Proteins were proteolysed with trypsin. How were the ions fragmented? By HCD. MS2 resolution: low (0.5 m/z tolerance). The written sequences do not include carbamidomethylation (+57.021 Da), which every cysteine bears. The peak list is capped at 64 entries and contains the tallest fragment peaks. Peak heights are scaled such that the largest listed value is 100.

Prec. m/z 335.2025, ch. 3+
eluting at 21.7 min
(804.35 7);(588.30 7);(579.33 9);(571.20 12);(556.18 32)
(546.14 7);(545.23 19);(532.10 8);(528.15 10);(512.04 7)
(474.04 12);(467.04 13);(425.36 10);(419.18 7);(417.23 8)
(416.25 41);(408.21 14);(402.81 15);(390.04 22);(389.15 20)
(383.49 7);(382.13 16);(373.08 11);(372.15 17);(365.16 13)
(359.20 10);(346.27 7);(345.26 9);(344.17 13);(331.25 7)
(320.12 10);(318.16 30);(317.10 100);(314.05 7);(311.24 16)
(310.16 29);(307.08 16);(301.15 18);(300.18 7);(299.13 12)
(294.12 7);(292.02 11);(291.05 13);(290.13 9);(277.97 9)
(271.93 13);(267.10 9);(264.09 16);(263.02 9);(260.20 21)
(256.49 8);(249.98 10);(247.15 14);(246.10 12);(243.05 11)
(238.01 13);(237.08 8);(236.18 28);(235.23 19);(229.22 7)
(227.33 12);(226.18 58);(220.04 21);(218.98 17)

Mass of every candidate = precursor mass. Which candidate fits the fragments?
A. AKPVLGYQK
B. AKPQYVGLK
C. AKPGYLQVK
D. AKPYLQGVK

Answer: B
b and y ions matched: 5 for A, 12 for B, 4 for C and 4 for D.

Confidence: 99%
Interpreted peaks: y(2)+ 260.20, y(5)++ 290.13, y(3)-H2O+ 299.13, y(3)+ 317.10, b(6)++ 344.17, y(7)++ 402.81, y(4)+ 416.25, y(4)+ M+1 417.23, b(4)+ 425.36, y(8)++ 467.04, y(5)+ 579.33, b(5)+ 588.30, y(7)+ 804.35